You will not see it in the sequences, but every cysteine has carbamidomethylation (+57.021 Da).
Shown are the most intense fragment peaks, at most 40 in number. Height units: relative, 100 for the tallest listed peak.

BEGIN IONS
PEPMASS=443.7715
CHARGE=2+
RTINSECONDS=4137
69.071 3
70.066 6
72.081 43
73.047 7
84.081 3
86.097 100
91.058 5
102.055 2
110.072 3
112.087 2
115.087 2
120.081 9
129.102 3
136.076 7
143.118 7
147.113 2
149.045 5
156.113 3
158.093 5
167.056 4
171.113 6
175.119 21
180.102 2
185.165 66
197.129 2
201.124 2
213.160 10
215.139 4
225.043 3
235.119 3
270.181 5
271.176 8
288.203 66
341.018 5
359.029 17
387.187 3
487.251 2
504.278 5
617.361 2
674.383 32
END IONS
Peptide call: VIGITDLR [confident]
Monoisotopic mass: 885.5284 Da
Intensity explained: 80%
Bond coverage: 5 of 7
Neutral mass: 885.528 Da
Stretches of unproven order: V1-I2, T5-D6
Assigned peaks:
y1 175.119
y2 288.203
y4 504.278
y5 617.361
y6 674.383
b2 213.160
b3 270.181
y1-NH3 158.093
y2-NH3 271.176
y4-NH3 487.251
a2 185.165
int IG-CO 143.118
int IG 171.113
int IT-H2O 197.129
int IT 215.139
int GITD 387.187
immonium V 72.081
immonium L/I 86.097
immonium R-NH3 112.087

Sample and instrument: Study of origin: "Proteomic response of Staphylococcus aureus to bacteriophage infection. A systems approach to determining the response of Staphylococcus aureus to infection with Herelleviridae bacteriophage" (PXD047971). Species: Staphylococcus aureus. Sample conditions: strain: SA191REV (sequence type 239); material: cells; medium: LB. Proteins were subjected to digestion with trypsin. Acquisition was done on Q Exactive HF.